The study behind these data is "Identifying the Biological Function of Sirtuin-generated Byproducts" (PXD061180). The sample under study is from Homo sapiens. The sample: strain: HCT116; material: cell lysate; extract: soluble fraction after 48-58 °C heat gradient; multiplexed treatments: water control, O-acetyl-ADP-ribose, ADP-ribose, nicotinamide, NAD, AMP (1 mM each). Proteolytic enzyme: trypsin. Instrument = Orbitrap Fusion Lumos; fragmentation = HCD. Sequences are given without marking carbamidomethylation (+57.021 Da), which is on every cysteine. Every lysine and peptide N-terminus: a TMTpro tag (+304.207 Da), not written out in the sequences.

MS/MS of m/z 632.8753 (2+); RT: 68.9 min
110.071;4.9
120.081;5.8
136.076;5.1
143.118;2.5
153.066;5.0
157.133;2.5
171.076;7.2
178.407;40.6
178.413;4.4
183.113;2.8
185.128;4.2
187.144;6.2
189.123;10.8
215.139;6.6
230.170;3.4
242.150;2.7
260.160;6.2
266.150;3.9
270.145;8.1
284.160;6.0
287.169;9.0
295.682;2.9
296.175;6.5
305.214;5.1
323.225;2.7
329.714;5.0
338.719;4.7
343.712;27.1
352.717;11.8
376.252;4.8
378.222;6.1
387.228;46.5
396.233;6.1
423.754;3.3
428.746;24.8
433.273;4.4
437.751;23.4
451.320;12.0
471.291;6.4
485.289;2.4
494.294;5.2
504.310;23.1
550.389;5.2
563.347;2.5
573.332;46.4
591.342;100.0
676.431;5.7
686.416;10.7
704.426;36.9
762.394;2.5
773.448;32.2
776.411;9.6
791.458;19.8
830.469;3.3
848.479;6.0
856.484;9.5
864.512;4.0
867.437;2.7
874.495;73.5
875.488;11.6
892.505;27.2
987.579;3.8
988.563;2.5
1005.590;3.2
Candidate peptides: {"AGASISTLAGL": "99%"}
Mods: only the fixed ones
Elemental formula: C49[13C]7H98N12[15N]2O18
Precursor error: +0.1 ppm
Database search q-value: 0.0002
Measured neutral mass: 1263.736 Da
Peptide ends: one end was not made by the enzyme
Order taken from the database: G10-L11
Peak labels:
591.342  b4
874.495  b7-H2O
573.332  b4-H2O
704.426  b5
773.448  b6-H2O
892.505  b7
504.310  b3
791.458  b6
189.123  y2
686.416  b5-H2O
215.139  internal-TL
260.160  y3
187.144  internal-TL-CO
676.431  a5
305.214  whole tag
376.252  b1
433.273  b2
185.128  internal-LA
864.512  a7
987.579  b8-H2O
1005.590  b8
242.150  y3-H2O
157.133  internal-LA-CO
563.347  a4